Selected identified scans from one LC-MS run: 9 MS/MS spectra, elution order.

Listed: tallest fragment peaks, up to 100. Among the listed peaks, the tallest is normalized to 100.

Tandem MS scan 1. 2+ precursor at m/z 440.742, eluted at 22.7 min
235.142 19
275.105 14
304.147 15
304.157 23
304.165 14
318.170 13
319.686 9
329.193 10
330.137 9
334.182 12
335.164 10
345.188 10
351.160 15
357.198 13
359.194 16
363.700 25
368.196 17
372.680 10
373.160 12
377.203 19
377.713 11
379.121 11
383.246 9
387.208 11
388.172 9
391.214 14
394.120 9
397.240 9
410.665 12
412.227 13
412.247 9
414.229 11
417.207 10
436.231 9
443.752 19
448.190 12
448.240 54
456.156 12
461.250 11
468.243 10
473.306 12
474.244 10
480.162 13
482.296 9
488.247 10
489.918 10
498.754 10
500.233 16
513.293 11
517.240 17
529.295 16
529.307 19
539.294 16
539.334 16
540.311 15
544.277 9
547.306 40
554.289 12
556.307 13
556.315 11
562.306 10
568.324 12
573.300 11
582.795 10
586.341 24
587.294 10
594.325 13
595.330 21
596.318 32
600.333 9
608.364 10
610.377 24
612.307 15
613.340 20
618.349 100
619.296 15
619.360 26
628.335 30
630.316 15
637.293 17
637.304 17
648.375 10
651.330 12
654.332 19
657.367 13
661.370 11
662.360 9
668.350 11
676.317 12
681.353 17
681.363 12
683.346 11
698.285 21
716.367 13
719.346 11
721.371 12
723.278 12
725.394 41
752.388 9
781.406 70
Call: VYAVAETK, 0.99
Fragment ions:
mz,ion
618.349,y6
781.406,y7
448.240,y4
547.306,y5
235.142,a2
377.203,y3
359.194,y3-H2O
529.295,y5-H2O
391.214,y7²⁺
716.367,b7-H2O
334.182,b3
600.333,y6-H2O

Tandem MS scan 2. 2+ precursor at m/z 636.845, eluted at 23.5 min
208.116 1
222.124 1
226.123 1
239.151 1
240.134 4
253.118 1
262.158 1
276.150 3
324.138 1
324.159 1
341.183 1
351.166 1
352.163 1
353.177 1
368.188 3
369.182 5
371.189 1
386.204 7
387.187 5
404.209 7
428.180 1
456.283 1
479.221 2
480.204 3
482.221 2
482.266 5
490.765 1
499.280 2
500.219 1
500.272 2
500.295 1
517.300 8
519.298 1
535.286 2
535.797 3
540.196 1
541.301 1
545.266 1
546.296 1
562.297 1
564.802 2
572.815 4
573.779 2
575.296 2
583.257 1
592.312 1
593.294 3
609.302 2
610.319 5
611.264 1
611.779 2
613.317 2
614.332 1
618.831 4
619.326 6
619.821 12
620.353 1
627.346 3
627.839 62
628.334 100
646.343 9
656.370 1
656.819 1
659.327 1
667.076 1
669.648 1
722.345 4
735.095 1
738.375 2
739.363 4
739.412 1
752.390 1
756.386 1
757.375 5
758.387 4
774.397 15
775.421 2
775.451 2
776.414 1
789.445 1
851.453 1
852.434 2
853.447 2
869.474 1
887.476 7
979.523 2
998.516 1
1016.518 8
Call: QKELQELQEK, 0.99
Fragment ions:
mz,ion
628.334,p-NH3²⁺
627.839,p-H2O²⁺
774.397,y6
646.343,y5
517.300,y4
1016.518,y8
404.209,y3
386.204,b3
887.476,y7
369.182,b3-NH3
610.319,b5-NH3
757.375,y6-NH3
387.187,y3-NH3
482.266,b4-NH3
240.134,b2-NH3
739.363,b6-NH3
572.815,y9²⁺
368.188,b3-H2O
276.150,y2
627.346,b5
499.280,b4
500.272,y4-NH3
738.375,b6-H2O
979.523,b8-H2O
852.434,b7-NH3
239.151,b2-H2O
756.386,b6
998.516,y8-H2O
869.474,b7
851.453,b7-H2O
490.765,b8-NH3²⁺
371.189,int(ELQ)

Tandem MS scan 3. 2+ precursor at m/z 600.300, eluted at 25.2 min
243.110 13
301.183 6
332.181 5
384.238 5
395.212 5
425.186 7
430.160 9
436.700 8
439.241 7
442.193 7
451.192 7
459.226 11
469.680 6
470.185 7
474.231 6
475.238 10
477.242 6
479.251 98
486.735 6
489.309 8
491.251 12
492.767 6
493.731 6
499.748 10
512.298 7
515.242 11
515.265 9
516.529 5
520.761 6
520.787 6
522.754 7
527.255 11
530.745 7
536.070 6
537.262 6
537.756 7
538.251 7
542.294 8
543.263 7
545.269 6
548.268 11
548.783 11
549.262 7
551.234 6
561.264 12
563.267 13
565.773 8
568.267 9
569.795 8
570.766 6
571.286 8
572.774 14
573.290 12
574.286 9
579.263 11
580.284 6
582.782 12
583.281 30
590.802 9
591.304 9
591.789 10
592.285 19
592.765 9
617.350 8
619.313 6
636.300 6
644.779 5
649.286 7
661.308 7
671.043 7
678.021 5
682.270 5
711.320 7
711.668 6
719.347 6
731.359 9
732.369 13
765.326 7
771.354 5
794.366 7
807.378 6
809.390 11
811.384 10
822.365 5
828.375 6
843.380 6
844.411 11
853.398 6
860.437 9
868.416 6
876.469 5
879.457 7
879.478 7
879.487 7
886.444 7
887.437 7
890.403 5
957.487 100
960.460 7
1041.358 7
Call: NQPQDEEVLK, 0.90
Fragment ions:
mz,ion
957.487,y8
479.251,y8²⁺
243.110,b2
732.369,y6
591.789,p-NH3²⁺
591.304,p-H2O²⁺
860.437,y7
617.350,y5
451.192,b4-NH3
470.185,int(PQDE)

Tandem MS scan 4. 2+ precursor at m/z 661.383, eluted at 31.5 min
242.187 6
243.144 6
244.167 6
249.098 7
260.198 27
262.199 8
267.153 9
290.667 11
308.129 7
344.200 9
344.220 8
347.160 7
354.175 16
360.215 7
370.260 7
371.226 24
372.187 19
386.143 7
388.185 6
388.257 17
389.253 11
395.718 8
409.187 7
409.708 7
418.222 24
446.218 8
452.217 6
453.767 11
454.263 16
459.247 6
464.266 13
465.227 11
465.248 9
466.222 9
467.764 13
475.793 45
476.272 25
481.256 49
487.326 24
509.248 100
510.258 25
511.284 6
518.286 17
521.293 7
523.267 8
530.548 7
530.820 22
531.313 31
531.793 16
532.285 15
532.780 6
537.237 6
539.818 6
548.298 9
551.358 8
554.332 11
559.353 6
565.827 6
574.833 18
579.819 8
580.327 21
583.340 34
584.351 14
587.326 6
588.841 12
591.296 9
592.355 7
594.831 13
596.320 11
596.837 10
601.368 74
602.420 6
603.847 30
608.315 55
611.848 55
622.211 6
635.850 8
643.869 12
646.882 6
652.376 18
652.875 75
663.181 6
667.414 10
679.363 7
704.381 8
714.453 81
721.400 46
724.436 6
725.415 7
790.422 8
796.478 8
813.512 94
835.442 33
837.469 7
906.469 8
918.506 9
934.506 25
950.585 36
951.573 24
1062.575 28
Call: VGSQHVINVQLK, 0.99
Fragment ions:
mz,ion
509.248,b5
813.512,y7
714.453,y6
652.875,p-NH3²⁺
601.368,y5
611.848,y11²⁺
608.315,b6
481.256,a5
721.400,b7
475.793,y8²⁺
950.585,y8
583.340,y10²⁺
835.442,b8
531.313,y9-NH3²⁺
1062.575,b10
260.198,y2
934.506,b9
371.226,y3-NH3
418.222,b8²⁺
487.326,y4
372.187,b4
574.833,y10-NH3²⁺
652.376,p-H2O²⁺
388.257,y3
531.793,b10²⁺
354.175,b4-H2O
584.351,y5-NH3
467.764,b9²⁺
464.266,int(HVIN)
591.296,b6-NH3
579.819,b11-NH3²⁺
523.267,b10-NH3²⁺
704.381,b7-NH3
409.708,b8-NH3²⁺
459.247,b9-NH3²⁺
539.818,y9²⁺
242.187,y2-H2O

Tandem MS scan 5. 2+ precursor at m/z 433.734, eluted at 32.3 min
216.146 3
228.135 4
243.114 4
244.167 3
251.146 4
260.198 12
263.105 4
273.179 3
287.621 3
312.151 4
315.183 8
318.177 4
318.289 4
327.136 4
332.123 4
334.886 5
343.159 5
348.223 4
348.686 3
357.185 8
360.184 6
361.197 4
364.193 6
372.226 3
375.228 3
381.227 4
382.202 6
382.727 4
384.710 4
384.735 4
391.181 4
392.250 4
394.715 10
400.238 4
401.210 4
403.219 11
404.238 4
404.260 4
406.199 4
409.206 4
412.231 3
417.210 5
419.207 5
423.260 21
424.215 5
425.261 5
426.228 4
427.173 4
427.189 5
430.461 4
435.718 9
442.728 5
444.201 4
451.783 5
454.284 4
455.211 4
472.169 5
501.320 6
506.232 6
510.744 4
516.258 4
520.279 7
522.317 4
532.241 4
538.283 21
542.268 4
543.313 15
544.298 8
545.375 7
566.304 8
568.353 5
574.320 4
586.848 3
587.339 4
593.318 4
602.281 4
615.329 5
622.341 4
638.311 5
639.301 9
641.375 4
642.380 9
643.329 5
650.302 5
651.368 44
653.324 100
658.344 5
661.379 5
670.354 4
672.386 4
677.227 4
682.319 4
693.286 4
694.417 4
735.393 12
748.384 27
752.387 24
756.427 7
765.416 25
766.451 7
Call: TNLDYLK, 0.95
Fragment ions:
mz,ion
651.368,y5
748.384,y6-NH3
765.416,y6
538.283,y4
423.260,y3
260.198,y2
520.279,y4-H2O
343.159,int(NLD)
427.189,b4-NH3
312.151,b3-NH3
444.201,b4

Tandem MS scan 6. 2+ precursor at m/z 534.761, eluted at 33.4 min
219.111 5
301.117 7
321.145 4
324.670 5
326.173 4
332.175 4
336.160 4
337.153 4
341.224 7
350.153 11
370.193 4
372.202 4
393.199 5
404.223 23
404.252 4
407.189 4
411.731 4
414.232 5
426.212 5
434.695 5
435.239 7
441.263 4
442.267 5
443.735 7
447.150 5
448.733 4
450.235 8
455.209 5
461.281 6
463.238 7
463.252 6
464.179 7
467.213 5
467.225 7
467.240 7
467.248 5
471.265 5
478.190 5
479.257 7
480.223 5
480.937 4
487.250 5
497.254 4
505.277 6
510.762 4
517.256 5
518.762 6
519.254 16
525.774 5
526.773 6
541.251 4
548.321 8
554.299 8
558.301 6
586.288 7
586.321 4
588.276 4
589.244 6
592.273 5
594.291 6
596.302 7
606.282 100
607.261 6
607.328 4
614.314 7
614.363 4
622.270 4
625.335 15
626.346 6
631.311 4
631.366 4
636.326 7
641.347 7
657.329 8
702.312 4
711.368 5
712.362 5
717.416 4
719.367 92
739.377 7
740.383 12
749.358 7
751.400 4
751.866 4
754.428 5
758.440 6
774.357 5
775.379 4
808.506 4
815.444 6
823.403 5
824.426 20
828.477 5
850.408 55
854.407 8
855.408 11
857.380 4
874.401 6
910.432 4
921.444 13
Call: FAMISDTQR, 0.99
Fragment ions:
mz,ion
606.282,y5
719.367,y6
850.408,y7
404.223,y3
519.254,y4
921.444,y8
350.153,b3
463.238,b4
435.239,a4
219.111,b2
588.276,y5-H2O

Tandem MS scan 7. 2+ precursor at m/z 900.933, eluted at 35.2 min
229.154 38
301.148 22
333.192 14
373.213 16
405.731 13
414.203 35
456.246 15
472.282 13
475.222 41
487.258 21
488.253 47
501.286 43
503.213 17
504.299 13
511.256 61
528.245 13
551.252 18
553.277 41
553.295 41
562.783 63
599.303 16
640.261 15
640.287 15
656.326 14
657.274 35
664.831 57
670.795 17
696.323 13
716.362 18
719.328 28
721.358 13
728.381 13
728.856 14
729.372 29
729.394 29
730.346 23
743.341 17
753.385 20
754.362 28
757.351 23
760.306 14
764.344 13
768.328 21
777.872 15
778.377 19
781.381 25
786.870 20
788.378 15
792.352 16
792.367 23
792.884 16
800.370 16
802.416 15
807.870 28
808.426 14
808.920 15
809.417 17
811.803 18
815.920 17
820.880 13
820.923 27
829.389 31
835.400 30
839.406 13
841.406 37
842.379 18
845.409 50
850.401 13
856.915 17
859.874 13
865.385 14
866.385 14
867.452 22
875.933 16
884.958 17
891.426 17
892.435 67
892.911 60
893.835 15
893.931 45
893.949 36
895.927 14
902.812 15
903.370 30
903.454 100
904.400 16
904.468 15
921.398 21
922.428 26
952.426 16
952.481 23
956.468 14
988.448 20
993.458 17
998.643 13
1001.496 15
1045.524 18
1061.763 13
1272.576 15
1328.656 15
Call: VNEANEVTVESQPAWK, 0.90
Fragment ions:
mz,ion
892.435,p-NH3²⁺
845.409,y7
501.286,y4
657.274,b6
414.203,b4
1045.524,y9
716.362,y6
640.261,b6-NH3
956.468,b9
333.192,y2
528.245,b5
839.406,b8-H2O
721.358,y13-NH3²⁺

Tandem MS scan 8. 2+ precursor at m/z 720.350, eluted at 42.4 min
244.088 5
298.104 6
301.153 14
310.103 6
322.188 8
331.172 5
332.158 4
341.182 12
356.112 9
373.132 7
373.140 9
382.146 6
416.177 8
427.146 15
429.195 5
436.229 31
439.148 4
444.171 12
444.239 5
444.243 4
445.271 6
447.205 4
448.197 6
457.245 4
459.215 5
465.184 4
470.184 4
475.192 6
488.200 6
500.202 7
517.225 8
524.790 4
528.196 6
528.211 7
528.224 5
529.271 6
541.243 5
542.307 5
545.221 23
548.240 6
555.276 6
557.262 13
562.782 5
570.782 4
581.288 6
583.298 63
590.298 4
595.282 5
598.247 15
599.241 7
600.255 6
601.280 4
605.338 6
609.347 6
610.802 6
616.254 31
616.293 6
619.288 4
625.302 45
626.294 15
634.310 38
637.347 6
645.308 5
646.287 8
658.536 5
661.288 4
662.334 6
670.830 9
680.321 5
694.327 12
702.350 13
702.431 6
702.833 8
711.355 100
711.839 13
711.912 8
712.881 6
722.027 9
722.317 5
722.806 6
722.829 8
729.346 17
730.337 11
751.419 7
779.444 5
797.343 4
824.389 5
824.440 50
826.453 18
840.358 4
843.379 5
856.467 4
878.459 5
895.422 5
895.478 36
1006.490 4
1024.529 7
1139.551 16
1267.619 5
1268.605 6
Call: TAQDEAIQFNFR, 0.99
Fragment ions:
mz,ion
711.355,y5
583.298,y4
824.440,y6
625.302,y10-H2O²⁺
634.310,y10²⁺
895.478,y7
616.254,b6
436.229,y3
545.221,b5
729.346,b7
1139.551,y9
598.247,b6-H2O
301.153,b3
711.839,p-NH3²⁺
694.327,y5-NH3
444.171,int(AQDE)
517.225,a5
416.177,b4
322.188,y2
1024.529,y8
599.241,b6-NH3
528.196,b5-NH3
429.195,int(DEAI)
1267.619,y10
878.459,y7-NH3
840.358,b8-NH3

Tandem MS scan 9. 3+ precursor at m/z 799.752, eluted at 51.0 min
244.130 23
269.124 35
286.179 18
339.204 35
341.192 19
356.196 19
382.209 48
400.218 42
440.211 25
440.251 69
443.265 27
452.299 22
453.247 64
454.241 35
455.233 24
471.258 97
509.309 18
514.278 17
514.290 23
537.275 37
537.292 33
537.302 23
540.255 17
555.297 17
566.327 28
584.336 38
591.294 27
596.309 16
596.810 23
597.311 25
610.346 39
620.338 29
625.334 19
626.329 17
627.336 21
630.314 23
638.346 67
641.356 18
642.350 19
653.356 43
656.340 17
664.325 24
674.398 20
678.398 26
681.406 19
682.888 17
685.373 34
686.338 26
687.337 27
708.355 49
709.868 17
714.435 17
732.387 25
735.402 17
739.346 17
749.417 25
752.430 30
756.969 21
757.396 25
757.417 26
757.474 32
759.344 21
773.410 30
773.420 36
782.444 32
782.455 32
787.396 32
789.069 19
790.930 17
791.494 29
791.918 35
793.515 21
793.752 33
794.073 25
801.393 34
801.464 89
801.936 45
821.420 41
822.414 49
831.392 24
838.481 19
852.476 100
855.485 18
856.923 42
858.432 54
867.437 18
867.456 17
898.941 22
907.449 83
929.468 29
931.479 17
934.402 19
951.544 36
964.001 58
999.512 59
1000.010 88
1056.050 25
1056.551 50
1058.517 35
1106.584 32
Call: NATLAITAVENQLEAATTTAHEK, 0.99
Fragment ions:
mz,ion
471.258,b5
1000.010,y19²⁺ 13C
907.449,y17²⁺
453.247,b5-H2O
999.512,y19²⁺
964.001,y18²⁺
858.432,y8
1056.551,y20²⁺ 13C
382.209,b4-H2O
400.218,b4
856.923,y16²⁺
821.420,y15²⁺
584.336,b6
269.124,b3-H2O
1058.517,y10
793.752,p-H2O³⁺
1106.584,y21²⁺
787.396,y7
929.468,y9
566.327,b6-H2O
686.338,y6
1056.050,y20²⁺
794.073,p-NH3³⁺
244.130,int(AAT)
898.941,y17-NH3²⁺
838.481,b9-NH3
855.485,b9

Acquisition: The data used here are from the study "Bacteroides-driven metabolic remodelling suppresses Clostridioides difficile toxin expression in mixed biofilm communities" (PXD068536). The sample was sourced from Phocaeicola dorei CL02T00C15. Biofilms in SAB+ medium under anaerobic conditions; tryptic digestion; label-free nanoLC (C18 PepSep) coupled to timsTOF Pro in DDA-PASEF mode. Enzyme used for proteolysis: trypsin. Recorded on timsTOF Pro.